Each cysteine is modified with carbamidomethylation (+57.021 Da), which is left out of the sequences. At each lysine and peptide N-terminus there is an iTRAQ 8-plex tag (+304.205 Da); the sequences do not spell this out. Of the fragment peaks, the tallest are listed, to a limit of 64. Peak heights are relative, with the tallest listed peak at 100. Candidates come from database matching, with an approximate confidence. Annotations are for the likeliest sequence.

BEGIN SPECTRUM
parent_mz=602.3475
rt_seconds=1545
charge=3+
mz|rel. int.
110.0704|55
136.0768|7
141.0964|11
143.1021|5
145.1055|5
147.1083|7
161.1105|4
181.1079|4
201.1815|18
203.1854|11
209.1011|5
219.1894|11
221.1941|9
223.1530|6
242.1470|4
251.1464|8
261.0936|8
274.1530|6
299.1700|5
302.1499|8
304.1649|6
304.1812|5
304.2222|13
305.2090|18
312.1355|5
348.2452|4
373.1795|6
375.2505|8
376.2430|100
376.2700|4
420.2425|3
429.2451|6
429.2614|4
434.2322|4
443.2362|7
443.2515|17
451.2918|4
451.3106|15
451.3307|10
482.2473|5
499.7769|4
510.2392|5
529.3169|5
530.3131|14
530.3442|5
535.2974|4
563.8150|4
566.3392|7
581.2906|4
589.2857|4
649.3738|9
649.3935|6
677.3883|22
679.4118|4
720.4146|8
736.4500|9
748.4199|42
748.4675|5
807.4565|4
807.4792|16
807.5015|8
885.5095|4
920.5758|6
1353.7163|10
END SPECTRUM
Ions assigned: y1+ = 451.3106, y2+ = 566.3392, y3+ = 679.4118, y4+ = 736.4500, y5+ = 807.4792, y6+ = 920.5758, y7++ = 529.3169, b1+ = 376.2430, b3+ = 530.3131, b4+ = 677.3883, b5+ = 748.4199, b6++ = 443.2515, b7++ = 499.7769, b8++ = 535.2974, b9++ = 563.8150, b6-H2O++ = 434.2322, a4+ = 649.3935, int. AH-CO = 181.1079, int. AH = 209.1011, int. HL-CO = 223.1530, int. LAG = 242.1470, int. HL = 251.1464, int. PGF = 302.1499, int. PGFAH = 510.2392, immonium H = 110.0704, whole tag = 305.2090
Sequences that fit:
#1 APGFAHLAGLDK (99%)
Modifications: only the fixed ones
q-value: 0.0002
Protein's organism: Rattus norvegicus
Order taken from the database: P2-G3

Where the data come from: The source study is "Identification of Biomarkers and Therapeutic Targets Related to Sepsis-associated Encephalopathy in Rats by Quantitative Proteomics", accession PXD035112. Source species: Rattus norvegicus. Sample conditions: strain: Sprague-Dawley; material: whole brain tissue; time: 24 h after surgery; mixed groups: cecal ligation and puncture sepsis and sham surgery. Protease: trypsin. The instrument in this experiment was TripleTOF 5600.